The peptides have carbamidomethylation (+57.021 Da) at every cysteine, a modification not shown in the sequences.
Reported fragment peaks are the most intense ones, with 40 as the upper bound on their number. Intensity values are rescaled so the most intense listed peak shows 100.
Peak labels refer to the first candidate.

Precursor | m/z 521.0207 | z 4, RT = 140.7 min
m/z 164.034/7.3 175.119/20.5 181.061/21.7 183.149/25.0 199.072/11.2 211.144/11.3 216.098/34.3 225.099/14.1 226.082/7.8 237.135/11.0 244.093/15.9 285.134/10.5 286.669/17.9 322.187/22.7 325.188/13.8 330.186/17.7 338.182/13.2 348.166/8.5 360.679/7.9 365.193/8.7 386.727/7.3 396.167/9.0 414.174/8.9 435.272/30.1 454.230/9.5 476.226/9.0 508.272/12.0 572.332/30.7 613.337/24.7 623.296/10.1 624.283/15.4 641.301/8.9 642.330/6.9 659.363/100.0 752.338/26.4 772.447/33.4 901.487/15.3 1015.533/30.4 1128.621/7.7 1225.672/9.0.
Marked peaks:
| m/z | ion |
|---|---|
| 175.119 | y1 |
| 322.187 | y2 |
| 435.272 | y3 |
| 572.332 | y4 |
| 286.669 | y4^2 |
| 659.363 | y5 |
| 330.186 | y5^2 |
| 772.447 | y6 |
| 386.727 | y6^2 |
| 901.487 | y7 |
| 1015.533 | y8 |
| 508.272 | y8^2 |
| 1128.621 | y9 |
| 1225.672 | y10 |
| 613.337 | y10^2 |
| 216.098 | b2 |
| 199.072 | b2-NH3 |
| 183.149 | int(PL-CO) |
| 211.144 | int(PL) |
| 225.099 | int(SH) |
| 226.082 | int(NE-H2O) |
| 237.135 | int(VH) |
| 244.093 | int(NE) |
| 285.134 | int(HF) |
| 325.188 | int(PLN) |
| 338.182 | int(ISH) |
| 365.193 | int(QVH) |
| 454.230 | int(EPLN) |
Candidates: {"SQQVHFEPLNEISHIFR": "99%"}
Molecular formula: C94H141N27O27
Theoretical neutral mass: 2080.0490 Da
Precursor mass error: +2.2 ppm
Explained intensity: 80%
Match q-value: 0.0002
Protein match: Dolichyl-diphosphooligosaccharide--protein glycosyltransferase subunit 2 (ostd-1, P91390)
Protein's organism: Caenorhabditis elegans
Precursor neutral mass: 2080.054 Da

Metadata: The study's record names Caenorhabditis elegans and Homo sapiens. Peptides were produced with trypsin as the protease. The measurements used Q Exactive HF as the mass spectrometer and HCD for fragmentation.